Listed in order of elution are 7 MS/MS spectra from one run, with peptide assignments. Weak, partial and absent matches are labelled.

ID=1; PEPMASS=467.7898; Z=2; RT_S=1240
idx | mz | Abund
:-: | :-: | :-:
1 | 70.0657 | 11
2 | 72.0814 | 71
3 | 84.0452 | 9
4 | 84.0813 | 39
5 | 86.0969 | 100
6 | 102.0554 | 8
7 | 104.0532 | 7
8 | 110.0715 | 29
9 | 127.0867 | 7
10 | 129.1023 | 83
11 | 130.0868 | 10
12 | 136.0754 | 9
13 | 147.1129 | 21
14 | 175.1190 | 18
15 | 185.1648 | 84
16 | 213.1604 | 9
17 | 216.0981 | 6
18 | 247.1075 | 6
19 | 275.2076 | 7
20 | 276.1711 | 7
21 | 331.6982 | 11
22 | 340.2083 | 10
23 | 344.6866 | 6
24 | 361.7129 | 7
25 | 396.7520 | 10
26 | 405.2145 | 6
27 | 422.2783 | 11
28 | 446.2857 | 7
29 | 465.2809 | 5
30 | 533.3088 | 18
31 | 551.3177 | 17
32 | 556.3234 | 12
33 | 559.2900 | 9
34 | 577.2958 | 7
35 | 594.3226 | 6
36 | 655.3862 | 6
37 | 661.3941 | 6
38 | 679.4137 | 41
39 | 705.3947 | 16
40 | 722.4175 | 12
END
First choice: VIK(+43.01)EFKK
Conf.: moderate
Other candidates: (+43.01)-VIKEFKK (very low)
The site of the modification is ambiguous.
Measured neutral mass: 933.565 Da
Interpreted peaks (first sequence):
147.1129,y1
275.2076,y2
422.2783,y3
551.3177,y4
722.4175,y5
361.7129,y5++
213.1604,b2
129.1023,y1-H2O
130.0868,y1-NH3
533.3088,y4-H2O
705.3947,y5-NH3
185.1648,a2
276.1711,internal-FK
405.2145,internal-EFK
72.0814,Imm-V
84.0452,Imm-E-H2O
84.0813,Imm-K-NH3
86.0969,Imm-L/I
102.0554,Imm-E

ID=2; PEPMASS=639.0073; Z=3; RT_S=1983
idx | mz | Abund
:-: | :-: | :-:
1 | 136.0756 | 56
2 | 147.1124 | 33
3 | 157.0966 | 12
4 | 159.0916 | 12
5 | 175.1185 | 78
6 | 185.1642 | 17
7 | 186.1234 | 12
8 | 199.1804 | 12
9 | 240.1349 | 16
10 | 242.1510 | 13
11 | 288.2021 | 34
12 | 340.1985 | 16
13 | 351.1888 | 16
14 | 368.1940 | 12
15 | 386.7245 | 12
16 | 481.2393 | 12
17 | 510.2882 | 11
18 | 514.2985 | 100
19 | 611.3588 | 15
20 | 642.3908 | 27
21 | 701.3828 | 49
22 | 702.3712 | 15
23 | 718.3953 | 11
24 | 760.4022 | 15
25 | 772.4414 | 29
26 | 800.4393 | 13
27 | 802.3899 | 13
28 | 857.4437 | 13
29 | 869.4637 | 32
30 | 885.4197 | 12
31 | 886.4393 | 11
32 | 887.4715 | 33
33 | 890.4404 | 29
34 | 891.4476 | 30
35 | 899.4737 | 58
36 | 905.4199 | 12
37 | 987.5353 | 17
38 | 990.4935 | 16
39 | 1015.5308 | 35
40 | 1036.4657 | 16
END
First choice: SPFRVNVSQPC(+57.02)KPGNVK isolated at M+1
Conf.: high
Other candidates: none close
Molecular formula: C83H136N26O24S
Measured neutral mass: 1914.000 Da (M+1 peak)
Interpreted peaks:
147.1124,y1
514.2985,y5
642.3908,y6
899.4737,y8
351.1888,b6++
800.4393,b7
887.4715,b8
1015.5308,b9
869.4637,b8-H2O
157.0966,a2
772.4414,a7
987.5353,a9
368.1940,internal-PGNV

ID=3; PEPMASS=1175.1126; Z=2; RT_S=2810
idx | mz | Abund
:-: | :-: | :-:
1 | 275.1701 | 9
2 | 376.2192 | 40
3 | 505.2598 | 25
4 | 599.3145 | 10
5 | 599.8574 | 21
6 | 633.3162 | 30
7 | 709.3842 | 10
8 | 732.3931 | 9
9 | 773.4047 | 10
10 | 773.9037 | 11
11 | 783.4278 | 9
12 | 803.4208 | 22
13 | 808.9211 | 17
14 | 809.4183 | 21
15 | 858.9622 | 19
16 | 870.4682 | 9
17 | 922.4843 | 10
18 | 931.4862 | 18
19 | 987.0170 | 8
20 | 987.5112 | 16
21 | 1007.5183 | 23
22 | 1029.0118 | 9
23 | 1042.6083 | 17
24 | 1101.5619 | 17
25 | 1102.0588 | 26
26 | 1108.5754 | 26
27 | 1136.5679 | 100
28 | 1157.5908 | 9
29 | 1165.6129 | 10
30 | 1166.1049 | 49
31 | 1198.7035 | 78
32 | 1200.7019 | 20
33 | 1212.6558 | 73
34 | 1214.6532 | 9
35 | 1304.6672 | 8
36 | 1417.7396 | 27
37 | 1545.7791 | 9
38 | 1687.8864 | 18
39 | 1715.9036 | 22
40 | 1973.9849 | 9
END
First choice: RLEAELASHEPAIQAVQETGAK isolated at M+1
Conf.: very high
Other candidates: none close
Molecular formula: C100H166N30O35
Measured neutral mass: 2348.211 Da (M+1 peak)
Interpreted peaks:
275.1701,y3
376.2192,y4
505.2598,y5
633.3162,y6
732.3931,y7
803.4208,y8
931.4862,y9
1212.6558,y12
599.3145,b5
783.4278,b7
870.4682,b8
1007.5183,b9
1136.5679,b10
1304.6672,b12
1417.7396,b13
709.3842,b13++
1545.7791,b14
773.4047,b14++
808.9211,b15++
1715.9036,b16
922.4843,b17++
987.0170,b18++
1101.5619,b21++
1029.0118,b19-NH3++
1108.5754,a10
1165.6129,p-H2O++
1166.1049,p-NH3++
773.9037,b14++ iso1
809.4183,b15++ iso1
987.5112,b18++ iso1
1102.0588,b21++ iso1

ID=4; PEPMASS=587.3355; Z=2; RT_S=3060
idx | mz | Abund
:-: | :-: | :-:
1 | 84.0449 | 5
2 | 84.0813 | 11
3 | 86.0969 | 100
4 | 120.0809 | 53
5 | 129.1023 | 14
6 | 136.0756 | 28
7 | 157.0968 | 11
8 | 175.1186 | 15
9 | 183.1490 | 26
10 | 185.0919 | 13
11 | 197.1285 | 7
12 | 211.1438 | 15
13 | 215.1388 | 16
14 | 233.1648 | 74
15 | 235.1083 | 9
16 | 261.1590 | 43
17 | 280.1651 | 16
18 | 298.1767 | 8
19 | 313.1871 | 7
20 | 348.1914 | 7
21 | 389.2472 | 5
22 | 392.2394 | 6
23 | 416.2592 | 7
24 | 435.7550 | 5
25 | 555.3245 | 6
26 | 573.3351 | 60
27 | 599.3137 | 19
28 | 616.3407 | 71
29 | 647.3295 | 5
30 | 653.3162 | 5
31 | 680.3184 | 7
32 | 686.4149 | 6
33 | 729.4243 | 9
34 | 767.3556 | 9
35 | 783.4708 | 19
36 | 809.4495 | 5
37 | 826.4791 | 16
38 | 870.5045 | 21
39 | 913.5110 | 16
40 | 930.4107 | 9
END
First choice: unknown
Measured neutral mass: 1172.656 Da

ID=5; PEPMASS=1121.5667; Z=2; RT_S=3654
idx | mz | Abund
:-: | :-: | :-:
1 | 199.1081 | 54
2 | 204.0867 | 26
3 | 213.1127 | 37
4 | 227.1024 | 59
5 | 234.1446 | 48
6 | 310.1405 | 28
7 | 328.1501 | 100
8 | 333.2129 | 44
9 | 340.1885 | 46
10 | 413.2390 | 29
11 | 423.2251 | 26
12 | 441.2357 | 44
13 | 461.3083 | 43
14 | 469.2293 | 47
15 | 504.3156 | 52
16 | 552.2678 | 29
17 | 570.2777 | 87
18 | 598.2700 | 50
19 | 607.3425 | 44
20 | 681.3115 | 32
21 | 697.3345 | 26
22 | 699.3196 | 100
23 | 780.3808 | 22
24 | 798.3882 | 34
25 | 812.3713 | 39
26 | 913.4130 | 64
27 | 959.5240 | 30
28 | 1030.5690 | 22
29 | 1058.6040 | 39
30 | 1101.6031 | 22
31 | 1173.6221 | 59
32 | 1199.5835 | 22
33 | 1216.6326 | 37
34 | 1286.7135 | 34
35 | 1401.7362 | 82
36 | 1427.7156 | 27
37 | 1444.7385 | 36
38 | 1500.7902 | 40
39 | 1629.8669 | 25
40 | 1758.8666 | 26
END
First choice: TPELEEVDIDAANQNVK(+43.01)VSK
Conf.: high
Other candidates: none close
Molecular formula: C94H156N26O37
Measured neutral mass: 2241.119 Da
Interpreted peaks:
234.1446,y2
333.2129,y3
504.3156,y4
959.5240,y8
1030.5690,y9
1101.6031,y10
1216.6326,y11
1444.7385,y13
199.1081,b2
328.1501,b3
441.2357,b4
570.2777,b5
699.3196,b6
798.3882,b7
913.4130,b8
1427.7156,y13-NH3
310.1405,b3-H2O
423.2251,b4-H2O
552.2678,b5-H2O
681.3115,b6-H2O
780.3808,b7-H2O
413.2390,a4
227.1024,internal-PE
340.1885,internal-PEL
469.2293,internal-PELE
598.2700,internal-PELEE

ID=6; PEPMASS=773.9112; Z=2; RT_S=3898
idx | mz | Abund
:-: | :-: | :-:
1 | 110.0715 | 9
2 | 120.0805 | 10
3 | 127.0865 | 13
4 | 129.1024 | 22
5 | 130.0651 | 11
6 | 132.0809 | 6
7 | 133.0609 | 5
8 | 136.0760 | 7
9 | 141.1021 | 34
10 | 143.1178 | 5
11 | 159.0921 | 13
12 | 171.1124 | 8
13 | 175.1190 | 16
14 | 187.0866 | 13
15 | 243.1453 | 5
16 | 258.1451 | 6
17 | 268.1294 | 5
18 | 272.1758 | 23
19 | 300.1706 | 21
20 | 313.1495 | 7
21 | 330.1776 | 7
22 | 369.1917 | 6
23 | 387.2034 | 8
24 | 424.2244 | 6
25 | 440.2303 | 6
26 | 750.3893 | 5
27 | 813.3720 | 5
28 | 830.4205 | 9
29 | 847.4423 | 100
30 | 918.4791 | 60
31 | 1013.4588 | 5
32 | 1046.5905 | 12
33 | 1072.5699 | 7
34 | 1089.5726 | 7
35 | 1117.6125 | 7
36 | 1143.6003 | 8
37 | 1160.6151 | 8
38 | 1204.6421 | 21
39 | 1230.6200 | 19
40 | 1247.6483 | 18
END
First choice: LWSAK(+43.01)APNSFNLR
Conf.: high
Other candidates: none close
Molecular formula: C70H107N21O19
Measured neutral mass: 1545.808 Da
Interpreted peaks:
175.1190,y1
750.3893,y6
847.4423,y7
424.2244,y7++
918.4791,y8
1089.5726,y9
1160.6151,y10
1247.6483,y11
300.1706,b2
387.2034,b3
830.4205,y7-NH3
1143.6003,y10-NH3
1230.6200,y11-NH3
369.1917,b3-H2O
440.2303,b4-H2O
272.1758,a2
243.1453,internal-AK(+43.01)
330.1776,internal-SAK(+43.01)
120.0805,Imm-F
159.0921,Imm-W

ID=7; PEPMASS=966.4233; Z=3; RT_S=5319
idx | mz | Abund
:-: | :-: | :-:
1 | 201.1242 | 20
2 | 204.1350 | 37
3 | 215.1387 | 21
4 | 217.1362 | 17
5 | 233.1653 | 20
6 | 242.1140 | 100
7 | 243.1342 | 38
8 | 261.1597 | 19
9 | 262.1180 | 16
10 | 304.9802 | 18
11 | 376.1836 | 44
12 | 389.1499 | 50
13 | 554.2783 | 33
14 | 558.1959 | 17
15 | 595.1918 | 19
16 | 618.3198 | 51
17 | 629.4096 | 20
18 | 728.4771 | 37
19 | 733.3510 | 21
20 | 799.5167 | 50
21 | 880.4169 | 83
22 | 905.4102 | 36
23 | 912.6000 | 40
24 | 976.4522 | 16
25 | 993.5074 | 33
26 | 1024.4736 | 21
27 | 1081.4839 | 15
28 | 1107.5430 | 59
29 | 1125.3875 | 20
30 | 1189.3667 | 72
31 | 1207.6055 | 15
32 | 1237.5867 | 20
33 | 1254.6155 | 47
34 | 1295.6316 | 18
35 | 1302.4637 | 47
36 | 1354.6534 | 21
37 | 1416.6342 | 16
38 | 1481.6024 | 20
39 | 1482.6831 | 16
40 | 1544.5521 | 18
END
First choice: AQM(+15.99)S(+79.97)EDQMGDILEVFNLFDNKGDGK
Conf.: low
Other candidates: AQMS(+79.97)EDQM(+15.99)GDILEVFNLFDNKGDGK (very low)
The site of the modification is ambiguous.
Measured neutral mass: 2896.248 Da
Interpreted peaks (first sequence):
204.1350,y2
376.1836,y4
618.3198,y6
733.3510,y7
880.4169,y8
993.5074,y9
1107.5430,y10
554.2783,y10++
1254.6155,y11
1189.3667,b10
1302.4637,b11
1544.5521,b13
1237.5867,y11-NH3
215.1387,internal-LE-CO
233.1653,internal-LF-CO
243.1342,internal-LE
261.1597,internal-LF
262.1180,internal-FN

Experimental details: The sample was prepared from Dreissena polymorpha. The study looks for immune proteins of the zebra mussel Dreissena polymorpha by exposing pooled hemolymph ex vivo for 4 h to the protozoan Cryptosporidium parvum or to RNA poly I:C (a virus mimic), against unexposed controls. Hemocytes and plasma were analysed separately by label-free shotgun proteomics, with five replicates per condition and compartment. Peptides were produced with trypsin as the protease. The instrument used was Q Exactive HF.